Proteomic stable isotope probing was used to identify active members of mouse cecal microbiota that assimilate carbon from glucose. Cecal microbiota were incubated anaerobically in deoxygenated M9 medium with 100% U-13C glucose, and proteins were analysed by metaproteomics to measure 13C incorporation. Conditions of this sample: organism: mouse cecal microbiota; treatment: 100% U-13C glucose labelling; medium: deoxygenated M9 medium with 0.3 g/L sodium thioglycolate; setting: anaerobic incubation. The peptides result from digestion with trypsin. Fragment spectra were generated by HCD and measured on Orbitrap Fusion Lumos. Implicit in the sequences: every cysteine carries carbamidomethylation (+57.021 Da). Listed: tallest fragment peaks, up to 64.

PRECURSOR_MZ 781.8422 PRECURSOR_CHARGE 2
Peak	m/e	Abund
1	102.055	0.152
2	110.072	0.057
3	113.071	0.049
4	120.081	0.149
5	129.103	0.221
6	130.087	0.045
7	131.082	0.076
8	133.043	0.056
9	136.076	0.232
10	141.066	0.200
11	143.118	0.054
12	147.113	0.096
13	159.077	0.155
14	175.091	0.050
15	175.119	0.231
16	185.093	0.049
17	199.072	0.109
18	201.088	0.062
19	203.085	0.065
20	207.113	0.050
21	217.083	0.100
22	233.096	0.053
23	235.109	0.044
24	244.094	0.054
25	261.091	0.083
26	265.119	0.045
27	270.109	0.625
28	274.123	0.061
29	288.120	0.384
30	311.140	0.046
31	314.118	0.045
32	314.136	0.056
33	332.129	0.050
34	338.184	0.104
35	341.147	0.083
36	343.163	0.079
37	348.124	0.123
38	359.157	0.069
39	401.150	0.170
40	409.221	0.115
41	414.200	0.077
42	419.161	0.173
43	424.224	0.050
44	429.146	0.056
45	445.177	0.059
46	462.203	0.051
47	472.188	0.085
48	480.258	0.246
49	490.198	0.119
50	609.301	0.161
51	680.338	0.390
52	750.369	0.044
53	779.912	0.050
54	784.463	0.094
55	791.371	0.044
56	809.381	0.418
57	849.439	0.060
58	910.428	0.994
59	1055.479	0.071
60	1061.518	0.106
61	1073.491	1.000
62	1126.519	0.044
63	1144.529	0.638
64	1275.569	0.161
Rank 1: ASEMAYTEAEAAYR
ID confidence: very high, 99%
Alternatives: none in contention
Modified residues: none
Chemical formula: C66H99N17O25S
Calculated mass: 1561.6719 Da
Matched intensity: 82%
Bond coverage: 12 of 13
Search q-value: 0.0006
Observed mass: 1561.670 Da
Peak annotations: imm(E) at 102.055 | a(2) at 131.082 | imm(Y) at 136.076 | b(2)-H2O at 141.066 | b(2) at 159.077 | int(MA-CO) at 175.091 | y(1) at 175.119 | int(SE-H2O) at 199.072 | int(EA) at 201.088 | int(MA) at 203.085 | int(AY-CO) at 207.113 | int(SE) at 217.083 | int(EM-CO) at 233.096 | int(AY) at 235.109 | int(EM) at 261.091 | int(YT) at 265.119 | b(3)-H2O at 270.109 | b(3) at 288.120 | int(EMA-H2O) at 314.118 | int(EMA) at 332.129 | y(2) at 338.184 | int(AEAA) at 343.163 | int(SEM) at 348.124 | b(4)-H2O at 401.150 | y(3) at 409.221 | b(4) at 419.161 | a(5) at 462.203 | b(5)-H2O at 472.188 | y(4) at 480.258 | b(5) at 490.198 | y(5) at 609.301 | y(6) at 680.338 | y(7)-H2O at 791.371 | y(7) at 809.381 | y(8) at 910.428 | y(9)-H2O at 1055.479 | y(9) at 1073.491 | y(10)-H2O at 1126.519 | y(10) at 1144.529 | y(11) at 1275.569